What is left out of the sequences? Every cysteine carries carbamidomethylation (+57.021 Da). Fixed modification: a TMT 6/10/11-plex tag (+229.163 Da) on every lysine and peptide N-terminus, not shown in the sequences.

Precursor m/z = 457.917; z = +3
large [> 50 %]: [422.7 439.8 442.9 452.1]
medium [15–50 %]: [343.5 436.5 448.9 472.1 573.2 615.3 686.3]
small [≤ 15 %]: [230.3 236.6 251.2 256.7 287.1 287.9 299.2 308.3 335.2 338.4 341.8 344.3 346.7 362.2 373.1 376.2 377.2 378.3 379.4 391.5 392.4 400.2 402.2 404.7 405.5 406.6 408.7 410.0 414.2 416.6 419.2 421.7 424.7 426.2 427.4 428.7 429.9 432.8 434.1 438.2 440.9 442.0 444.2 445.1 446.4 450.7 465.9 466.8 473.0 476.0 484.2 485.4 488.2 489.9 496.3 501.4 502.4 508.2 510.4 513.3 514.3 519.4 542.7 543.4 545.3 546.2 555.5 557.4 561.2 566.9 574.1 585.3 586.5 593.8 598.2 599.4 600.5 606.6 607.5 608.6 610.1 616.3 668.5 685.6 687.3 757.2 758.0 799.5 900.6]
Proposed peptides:
1. ATVNALTHCR, very strong
Modified residues: only the fixed ones
Share of listed intensity explained: 36%
Protein: ARF guanine-nucleotide exchange factor 2 (GEA2, P39993)
Position in protein: 144-153
Stretches of unproven order: A1-T2, C9-R10
Assignments:
343.5,y5 2+ or b5 2+
402.2,b2
436.5,y7 2+
450.7,b7 2+
452.1,parent-H2O 3+
472.1,y3
473.0,y3 13C
501.4,b3
502.4,b3 13C
519.4,b8 2+
573.2,y4
574.1,y4 13C
615.3,b4
616.3,b4 13C
686.3,y5
687.3,y5 13C
799.5,b6
900.6,b7

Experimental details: Sample source (organism): Saccharomyces cerevisiae. Yeast proteome changes during the heat shock response were quantified with TMT 2-plex labelling to assess the precision of peptide-level quantitation using multinotch MS3. Each labelled mix combines two conditions, was fractionated by basic-pH reversed-phase chromatography, and was analysed as a series of fractions; three such experiments were run. Sample conditions: run type: fraction series; method: TMT 2-plex, multinotch SPS-MS3, Orbitrap Fusion; fraction: fraction 18. MS2 resolution: low (0.5 m/z tolerance).